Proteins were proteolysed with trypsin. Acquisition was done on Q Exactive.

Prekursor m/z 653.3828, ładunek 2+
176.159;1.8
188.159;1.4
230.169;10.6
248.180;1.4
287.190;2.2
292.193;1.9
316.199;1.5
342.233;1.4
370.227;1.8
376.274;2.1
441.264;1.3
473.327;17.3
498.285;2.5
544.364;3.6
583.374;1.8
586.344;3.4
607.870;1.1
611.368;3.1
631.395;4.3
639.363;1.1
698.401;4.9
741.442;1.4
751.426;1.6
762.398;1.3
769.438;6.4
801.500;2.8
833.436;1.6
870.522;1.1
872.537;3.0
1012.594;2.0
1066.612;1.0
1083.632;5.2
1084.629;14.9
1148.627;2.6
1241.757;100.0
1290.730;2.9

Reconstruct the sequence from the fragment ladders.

The precursor at m/z 653.3828 with charge 2+ has a neutral mass of 1304.751 Da.

Reading the y ions from the C-terminus, with water plus a proton (19.018) as the start:
y1 376.274: +357.256 = K(+229.16)
y2 473.327: +97.053 = P
y3 544.364: +71.037 = A
y4 631.395: +87.031 = S
y6 801.500: +170.105 = a gap that fits A + V, or G + L/I (order open)
y7 872.537: +71.037 = A
Last y -> MH+ (whole peptide): 433.22 = a gap that fits G + M(+15.99), after taking off the terminal +229.16 (order open)

b ions in order from the N-terminus, measured from a proton (1.007):
b1 287.190: +286.183 = G with the terminal +229.16
b 762.398: +475.208 = residues left unassigned
b 833.436: +71.038 = A
Interval from the last b ion to the full peptide (MH+ less H2O): 454.31 = a gap that fits K(+229.16) + P (order open)

Given the precursor mass, the b ion at 287.190 and the y ion at 872.537 break bonds that are 147.04 apart: M(+15.99)

These steps get as far as [TMT6plex]-GM[Oxidation]A[gap 170.105]SAPK[TMT6plex], leaving the gaps open.

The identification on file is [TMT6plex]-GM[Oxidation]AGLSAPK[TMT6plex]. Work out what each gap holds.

170.105 = GL (calculated 170.106)
Whole peptide: calculated 1304.753 Da, measured 1304.751.

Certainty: 0.99
Interpreted peaks:
376.274	y1
473.327	y2
544.364	y3
631.395	y4
316.199	y4^2+
801.500	y6
872.537	y7
287.190	b1
762.398	b6
833.436	b7
370.227	b2-CH4SO
441.264	b3-CH4SO
498.285	b4-CH4SO
611.368	b5-CH4SO
698.401	b6-CH4SO
769.438	b7-CH4SO
230.169	whole tag